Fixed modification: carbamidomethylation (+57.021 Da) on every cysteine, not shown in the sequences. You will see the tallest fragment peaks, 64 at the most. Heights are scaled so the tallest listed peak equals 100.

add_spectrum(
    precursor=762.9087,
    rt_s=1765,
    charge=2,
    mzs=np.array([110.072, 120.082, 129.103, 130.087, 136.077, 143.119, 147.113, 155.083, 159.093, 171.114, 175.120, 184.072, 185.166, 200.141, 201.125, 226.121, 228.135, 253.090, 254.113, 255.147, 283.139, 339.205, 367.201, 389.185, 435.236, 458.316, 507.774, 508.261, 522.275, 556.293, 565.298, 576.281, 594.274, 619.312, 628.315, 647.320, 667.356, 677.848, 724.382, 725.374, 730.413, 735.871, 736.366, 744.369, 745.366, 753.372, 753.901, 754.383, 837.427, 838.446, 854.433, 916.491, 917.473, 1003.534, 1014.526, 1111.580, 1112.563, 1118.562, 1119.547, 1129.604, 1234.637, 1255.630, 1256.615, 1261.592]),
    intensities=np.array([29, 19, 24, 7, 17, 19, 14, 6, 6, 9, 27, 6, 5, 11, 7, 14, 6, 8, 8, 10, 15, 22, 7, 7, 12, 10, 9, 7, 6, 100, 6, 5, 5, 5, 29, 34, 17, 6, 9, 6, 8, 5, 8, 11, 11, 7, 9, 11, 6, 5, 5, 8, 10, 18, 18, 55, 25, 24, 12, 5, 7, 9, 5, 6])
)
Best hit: GLVHDSWNSLQLR 99%
Modified residues: none
Chemical formula: C67H105N21O20
Theoretical neutral mass: 1523.7845 Da
Precursor mass error: +12.0 ppm
Bonds covered: 6 of 12
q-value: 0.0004
Taxon: Homo sapiens
Peaks accounted for: y1 175.120, y8 1003.534, y9 1118.562, y10 1255.630, y10^2+ 628.315, y11^2+ 677.848, b2 171.114, b5 522.275, b11^2+ 619.312, b7-H2O^2+ 389.185, a2 143.119, precursor-H2O^2+ 753.901, precursor-NH3^2+ 754.383, imm. H 110.072, imm. W 159.093

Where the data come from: Sample organism: Homo sapiens. Conditions of this sample: material: kidney biopsy, formalin-fixed paraffin-embedded; clinical group: focal segmental glomerulosclerosis (children). Protein digestion was performed with trypsin. For these measurements the instrument was Q Exactive HF and fragmentation was done by HCD.